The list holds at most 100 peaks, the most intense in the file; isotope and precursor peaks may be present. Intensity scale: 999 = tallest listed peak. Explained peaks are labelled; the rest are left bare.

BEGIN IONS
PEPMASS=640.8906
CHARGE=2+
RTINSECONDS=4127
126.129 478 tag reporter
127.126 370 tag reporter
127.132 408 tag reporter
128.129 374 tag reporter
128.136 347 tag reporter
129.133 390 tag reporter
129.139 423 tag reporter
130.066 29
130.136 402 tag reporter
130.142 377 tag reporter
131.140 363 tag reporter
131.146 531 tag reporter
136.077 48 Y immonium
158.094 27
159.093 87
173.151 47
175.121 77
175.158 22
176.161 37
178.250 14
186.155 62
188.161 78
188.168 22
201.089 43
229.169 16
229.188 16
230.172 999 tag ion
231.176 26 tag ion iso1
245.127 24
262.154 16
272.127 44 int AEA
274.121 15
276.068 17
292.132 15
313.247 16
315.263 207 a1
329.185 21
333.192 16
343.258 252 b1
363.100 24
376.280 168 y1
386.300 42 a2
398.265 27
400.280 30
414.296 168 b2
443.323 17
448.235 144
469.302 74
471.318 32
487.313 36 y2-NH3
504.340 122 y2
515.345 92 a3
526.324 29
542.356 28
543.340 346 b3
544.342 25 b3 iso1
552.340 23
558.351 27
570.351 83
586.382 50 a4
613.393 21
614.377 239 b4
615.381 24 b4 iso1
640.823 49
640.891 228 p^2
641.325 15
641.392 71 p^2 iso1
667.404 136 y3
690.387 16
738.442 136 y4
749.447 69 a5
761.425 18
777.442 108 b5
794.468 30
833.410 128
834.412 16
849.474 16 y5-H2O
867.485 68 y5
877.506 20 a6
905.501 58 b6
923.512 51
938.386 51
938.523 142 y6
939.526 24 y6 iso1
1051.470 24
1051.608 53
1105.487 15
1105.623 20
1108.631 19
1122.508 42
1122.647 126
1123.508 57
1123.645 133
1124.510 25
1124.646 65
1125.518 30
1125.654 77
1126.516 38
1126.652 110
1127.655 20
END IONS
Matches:
1. (+229.16)-LAEAYQK(+229.16), probability 99%
Theoretical neutral mass: 1279.7542 Da
Precursor mass error: +9.7 ppm
Source protein: Acetyl-coenzyme A carboxylase carboxyl transferase subunit beta (accD, B8FTK7)
Location: 117-123
Taxon: Desulfitobacterium hafniense
Precursor neutral mass: 1279.767 Da
Apparently also in the isolation window: (+229.16)-LGASC(+57.02)DWSR (2+, m/z 640.82): y1 175.121, y2 262.154, b2 400.280, y3 448.235, b3 471.318, b4 558.351, b6 833.410, y8 938.386

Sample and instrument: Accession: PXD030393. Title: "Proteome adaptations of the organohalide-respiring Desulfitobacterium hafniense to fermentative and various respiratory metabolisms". The sample material stems from Desulfitobacterium hafniense DCB-2. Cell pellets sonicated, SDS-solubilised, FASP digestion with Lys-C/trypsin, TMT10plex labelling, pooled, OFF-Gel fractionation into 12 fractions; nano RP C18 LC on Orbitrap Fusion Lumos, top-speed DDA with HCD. The sample: strain: DCB-2; material: cells; extract: OFF-Gel peptide fraction; fraction: 07. Cleavage enzyme: trypsin. The instrument in this experiment was Orbitrap Fusion Lumos; ions were fragmented by HCD.